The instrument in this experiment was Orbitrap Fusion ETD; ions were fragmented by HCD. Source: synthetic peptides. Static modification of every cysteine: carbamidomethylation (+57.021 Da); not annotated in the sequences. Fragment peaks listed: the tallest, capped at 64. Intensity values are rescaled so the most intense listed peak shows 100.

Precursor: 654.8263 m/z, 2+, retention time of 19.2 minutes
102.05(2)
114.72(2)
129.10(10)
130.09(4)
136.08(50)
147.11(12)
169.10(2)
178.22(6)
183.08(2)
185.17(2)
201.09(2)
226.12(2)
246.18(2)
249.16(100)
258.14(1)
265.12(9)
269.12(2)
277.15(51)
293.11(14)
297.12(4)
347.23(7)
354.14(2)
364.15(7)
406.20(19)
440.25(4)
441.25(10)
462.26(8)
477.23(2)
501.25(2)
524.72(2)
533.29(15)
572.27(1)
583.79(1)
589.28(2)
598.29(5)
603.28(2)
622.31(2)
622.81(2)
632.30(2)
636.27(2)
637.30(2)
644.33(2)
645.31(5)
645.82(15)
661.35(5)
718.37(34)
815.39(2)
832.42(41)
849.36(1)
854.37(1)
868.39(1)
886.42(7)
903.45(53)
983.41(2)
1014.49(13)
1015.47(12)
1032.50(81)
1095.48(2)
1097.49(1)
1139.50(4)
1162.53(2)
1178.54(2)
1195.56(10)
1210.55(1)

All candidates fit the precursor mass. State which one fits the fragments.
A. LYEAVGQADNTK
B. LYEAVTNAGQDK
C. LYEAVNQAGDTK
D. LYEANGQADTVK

D, LYEANGQADTVK.

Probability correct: 99%
Fragment matches:
ion	m/z
imm. E	102.05
y1-H2O	129.10
y1-NH3	130.09
imm. Y	136.08
y1	147.11
internal-EA-H2O	183.08
internal-EA	201.09
y2	246.18
a2	249.16
internal-YE-CO	265.12
b2	277.15
internal-YE	293.11
y3	347.23
internal-YEA	364.15
b3	406.20
y4	462.26
b4	477.23
y5	533.29
y11-H2O^2	589.28
y11^2	598.29
y6-NH3	644.33
precursor-H2O^2	645.82
y6	661.35
y7	718.37
y8-NH3	815.39
y8	832.42
y9-NH3	886.42
y9	903.45
y10-H2O	1014.49
y10-NH3	1015.47
y10	1032.50
b11	1162.53
y11-NH3	1178.54
y11	1195.56